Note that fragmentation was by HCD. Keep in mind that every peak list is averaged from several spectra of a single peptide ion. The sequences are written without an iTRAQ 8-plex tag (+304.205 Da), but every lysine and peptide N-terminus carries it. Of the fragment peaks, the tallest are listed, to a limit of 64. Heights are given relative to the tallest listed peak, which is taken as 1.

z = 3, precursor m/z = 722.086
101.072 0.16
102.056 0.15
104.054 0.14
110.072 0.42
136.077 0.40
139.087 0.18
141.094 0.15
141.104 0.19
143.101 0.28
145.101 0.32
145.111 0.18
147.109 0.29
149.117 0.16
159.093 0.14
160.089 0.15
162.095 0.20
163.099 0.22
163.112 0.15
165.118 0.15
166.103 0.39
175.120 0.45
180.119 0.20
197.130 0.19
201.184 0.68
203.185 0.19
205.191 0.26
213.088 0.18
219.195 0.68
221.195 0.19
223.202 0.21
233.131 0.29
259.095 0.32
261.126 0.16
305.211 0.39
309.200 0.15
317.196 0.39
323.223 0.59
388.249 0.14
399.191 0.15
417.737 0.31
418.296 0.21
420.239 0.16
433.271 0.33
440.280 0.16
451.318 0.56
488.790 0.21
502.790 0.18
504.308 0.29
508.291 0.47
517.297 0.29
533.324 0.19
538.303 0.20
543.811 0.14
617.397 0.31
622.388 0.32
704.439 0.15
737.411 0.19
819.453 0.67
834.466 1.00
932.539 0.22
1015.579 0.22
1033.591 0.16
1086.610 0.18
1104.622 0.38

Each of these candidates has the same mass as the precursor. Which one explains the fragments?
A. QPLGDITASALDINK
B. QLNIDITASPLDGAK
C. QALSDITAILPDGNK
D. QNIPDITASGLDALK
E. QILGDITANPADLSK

C, namely QALSDITAILPDGNK. b and y ions that find a matching peak: 2 for A, 2 for B, 13 for C, 4 for D and 2 for E.

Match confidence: 99%
Marked peaks:
834.466: y5
819.453: b5
451.318: y1
305.211: intact tag
1104.622: b8
433.271: b1
622.388: y3
417.737: y5^2+
617.397: b3
504.308: b2
1015.579: b7-18
932.539: b6
737.411: y4
1086.610: b8-18
1033.591: b7
101.072: immonium Q
704.439: b4